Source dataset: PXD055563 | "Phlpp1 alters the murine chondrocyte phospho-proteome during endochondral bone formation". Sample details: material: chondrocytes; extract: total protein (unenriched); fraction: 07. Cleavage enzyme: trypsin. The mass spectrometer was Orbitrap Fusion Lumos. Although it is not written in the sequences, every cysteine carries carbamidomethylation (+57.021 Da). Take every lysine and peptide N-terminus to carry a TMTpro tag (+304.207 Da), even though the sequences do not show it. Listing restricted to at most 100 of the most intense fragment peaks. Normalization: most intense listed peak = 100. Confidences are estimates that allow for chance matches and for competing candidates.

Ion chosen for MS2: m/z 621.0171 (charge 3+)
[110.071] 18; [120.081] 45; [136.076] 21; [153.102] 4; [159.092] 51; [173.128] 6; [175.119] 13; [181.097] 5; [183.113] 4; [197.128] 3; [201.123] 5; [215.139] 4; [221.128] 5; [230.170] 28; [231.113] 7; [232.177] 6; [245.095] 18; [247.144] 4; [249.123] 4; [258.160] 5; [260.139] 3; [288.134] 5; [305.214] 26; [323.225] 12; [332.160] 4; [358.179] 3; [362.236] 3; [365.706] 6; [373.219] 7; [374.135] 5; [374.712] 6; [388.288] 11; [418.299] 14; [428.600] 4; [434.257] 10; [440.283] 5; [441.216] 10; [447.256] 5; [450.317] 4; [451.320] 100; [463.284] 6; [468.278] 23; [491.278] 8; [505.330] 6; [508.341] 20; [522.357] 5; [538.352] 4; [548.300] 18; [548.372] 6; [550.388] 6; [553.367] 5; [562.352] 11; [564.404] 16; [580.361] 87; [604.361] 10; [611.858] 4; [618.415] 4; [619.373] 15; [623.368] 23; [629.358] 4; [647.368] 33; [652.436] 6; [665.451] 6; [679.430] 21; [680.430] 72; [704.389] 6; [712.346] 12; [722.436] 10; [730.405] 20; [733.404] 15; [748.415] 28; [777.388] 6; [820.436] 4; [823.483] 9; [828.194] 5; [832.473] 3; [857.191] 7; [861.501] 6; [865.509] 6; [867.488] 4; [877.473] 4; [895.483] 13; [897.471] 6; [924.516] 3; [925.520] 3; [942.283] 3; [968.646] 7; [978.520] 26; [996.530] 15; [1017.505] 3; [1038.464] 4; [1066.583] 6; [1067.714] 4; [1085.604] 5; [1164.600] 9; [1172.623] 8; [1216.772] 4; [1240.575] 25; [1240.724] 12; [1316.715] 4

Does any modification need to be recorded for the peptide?
No.

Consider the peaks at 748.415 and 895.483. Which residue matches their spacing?
It works out to 147.068, which fits phenylalanine (F) (residue mass 147.068).

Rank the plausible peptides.
EGGVTFTWVEK
Confidence in the match: 0.99
Runners-up: none in contention

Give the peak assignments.
120.081 -> Imm-F, 159.092 -> Imm-W, 173.128 -> internal VT-CO, 183.113 -> internal VT-H2O, 201.123 -> internal VT, 221.128 -> internal TF-CO, 231.113 -> internal TF-H2O, 249.123 -> internal TF, 260.139 -> internal TW-CO, 288.134 -> internal TW, 305.214 -> tag ion, 434.257 -> b1, 451.320 -> y1, 463.284 -> a2, 491.278 -> b2, 548.300 -> b3, 562.352 -> y2-H2O, 580.361 -> y2, 619.373 -> a4, 629.358 -> b4-H2O, 647.368 -> b4, 679.430 -> y3, 730.405 -> b5-H2O, 748.415 -> b5, 865.509 -> y4, 867.488 -> a6, 877.473 -> b6-H2O, 895.483 -> b6, 978.520 -> b7-H2O, 996.530 -> b7, 1164.600 -> b8-H2O

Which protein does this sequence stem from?
Signal transducer and activator of transcription 3 (Stat3, P42227), residues 616 to 626.

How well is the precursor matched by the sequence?
Calc. m/z 621.0166, error +0.9 ppm.